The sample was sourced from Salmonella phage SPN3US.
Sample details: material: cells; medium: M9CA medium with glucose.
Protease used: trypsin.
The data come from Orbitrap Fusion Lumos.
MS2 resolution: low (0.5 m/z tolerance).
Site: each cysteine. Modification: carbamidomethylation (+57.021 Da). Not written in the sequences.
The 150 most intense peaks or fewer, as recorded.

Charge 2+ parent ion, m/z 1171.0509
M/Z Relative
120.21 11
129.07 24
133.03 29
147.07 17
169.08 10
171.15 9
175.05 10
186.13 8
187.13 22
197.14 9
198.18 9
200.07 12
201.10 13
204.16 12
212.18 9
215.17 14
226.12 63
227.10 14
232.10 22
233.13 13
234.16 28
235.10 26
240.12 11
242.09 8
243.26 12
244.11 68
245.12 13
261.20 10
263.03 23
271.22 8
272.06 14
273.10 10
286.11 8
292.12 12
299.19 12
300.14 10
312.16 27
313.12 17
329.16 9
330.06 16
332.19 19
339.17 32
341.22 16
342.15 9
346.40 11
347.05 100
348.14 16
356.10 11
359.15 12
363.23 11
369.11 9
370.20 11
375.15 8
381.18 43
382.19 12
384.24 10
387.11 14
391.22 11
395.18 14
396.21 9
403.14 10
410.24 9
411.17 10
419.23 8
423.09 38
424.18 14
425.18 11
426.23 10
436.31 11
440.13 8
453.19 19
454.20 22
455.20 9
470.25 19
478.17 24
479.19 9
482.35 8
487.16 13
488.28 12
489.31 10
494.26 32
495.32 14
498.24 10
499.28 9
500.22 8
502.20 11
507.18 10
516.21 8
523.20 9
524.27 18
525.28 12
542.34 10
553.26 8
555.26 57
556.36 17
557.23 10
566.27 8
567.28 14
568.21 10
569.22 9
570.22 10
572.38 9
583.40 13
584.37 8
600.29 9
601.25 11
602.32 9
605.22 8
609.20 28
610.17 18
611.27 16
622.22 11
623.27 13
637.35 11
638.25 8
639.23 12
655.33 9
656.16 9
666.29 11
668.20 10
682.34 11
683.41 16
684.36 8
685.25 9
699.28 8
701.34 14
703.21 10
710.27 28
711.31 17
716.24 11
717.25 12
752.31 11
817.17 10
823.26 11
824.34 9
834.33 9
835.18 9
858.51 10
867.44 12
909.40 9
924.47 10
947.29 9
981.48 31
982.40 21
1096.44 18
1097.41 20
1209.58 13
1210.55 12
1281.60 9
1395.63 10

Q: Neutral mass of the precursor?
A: Applying (m/z − 1.00728) × 2 yields 2340.087 Da.

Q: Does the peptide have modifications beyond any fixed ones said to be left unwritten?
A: No modifications to list.

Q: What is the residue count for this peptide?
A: A total of 21 residues.

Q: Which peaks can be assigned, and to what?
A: 147.07 (y1 +K), 234.16 (y2 +S), 381.18 (y3 +F), 494.26 (y4 +L), 623.27 (y5 +E), 710.27 (y6 +S), 924.47 (y8 +TL), 981.48 (y9 +G), 1096.44 (y10 +D), 1209.58 (y11 +L), 263.03 (b2 +MM), 423.09 (b3 +C), 609.20 (b5 +AD), 834.33 (b7 +PQ), 947.29 (b8 +L), 129.07 (y1-H2O), 817.17 (b7-NH3), 395.18 (a3), 382.19 (y3 iso1), 424.18 (b3 iso1), 495.32 (y4 iso1), 711.31 (y6 iso1), 982.40 (y9 iso1), 1210.55 (y11 iso1)

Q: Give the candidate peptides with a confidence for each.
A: MMCADPQLNALDGTLSELFSK, probability 0.99

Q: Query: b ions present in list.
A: b2, b3, b5, b7 and b8.

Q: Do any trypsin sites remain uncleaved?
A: No site was missed.

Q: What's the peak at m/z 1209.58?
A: m/z 1209.58 is labelled y11, which refers to the last 11 residues (LDGTLSELFSK), charge 1+.